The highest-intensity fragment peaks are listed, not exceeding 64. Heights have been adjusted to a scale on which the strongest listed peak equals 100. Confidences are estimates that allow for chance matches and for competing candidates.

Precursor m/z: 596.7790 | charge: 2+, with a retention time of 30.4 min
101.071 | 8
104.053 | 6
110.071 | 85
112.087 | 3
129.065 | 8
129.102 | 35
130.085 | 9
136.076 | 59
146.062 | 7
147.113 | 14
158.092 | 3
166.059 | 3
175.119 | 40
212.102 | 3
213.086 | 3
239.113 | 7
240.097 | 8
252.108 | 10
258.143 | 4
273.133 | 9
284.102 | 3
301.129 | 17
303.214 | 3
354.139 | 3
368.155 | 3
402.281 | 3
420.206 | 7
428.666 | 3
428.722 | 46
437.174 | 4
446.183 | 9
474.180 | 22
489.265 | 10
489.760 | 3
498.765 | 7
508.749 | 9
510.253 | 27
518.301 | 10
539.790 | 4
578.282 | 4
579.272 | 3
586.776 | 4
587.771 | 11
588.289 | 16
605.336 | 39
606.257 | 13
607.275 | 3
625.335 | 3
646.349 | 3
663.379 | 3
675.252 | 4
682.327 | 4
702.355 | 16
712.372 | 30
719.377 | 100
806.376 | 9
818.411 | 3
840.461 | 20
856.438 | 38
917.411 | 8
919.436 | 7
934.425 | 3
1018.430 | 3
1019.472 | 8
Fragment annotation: 175.119 y1+, 303.214 y2+, 518.301 y4+, 605.336 y5+, 719.377 y6+, 856.438 y7+, 428.722 y7++, 510.253 y8++, 474.180 b3+, 675.252 b5+, 1018.430 b8+, 158.092 y1-NH3+, 702.355 y6-NH3+, 420.206 y7-NH3++, 146.062 a1+, 446.183 a3+, 587.771 parent-H2O++, 252.108 int HN, 273.133 int YH-CO, 301.129 int YH, 101.071 imm Q, 104.053 imm M, 110.071 imm H, 112.087 imm R-NH3, 136.076 imm Y
Leading candidate: (+42.01)-MYHNSSQKR, very high, 99%
Mods: acetylation on the N-terminus
Molecular formula: C49H77N17O16S
Theoretical neutral mass: 1191.5455 Da
Mass error: -1.7 ppm
Explained intensity: 67%
Bond coverage: 7 of 8
Source protein: Cyclin-H (CCNH, P51946)
Organism: Homo sapiens
Measured neutral mass: 1191.543 Da

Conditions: Taxon: Homo sapiens. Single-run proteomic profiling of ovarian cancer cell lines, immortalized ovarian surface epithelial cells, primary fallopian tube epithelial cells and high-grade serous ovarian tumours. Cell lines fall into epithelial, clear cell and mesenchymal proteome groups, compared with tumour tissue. Experimental condition: material: cell line; strain: PEO4. Proteins were subjected to digestion with trypsin. These are HCD spectra.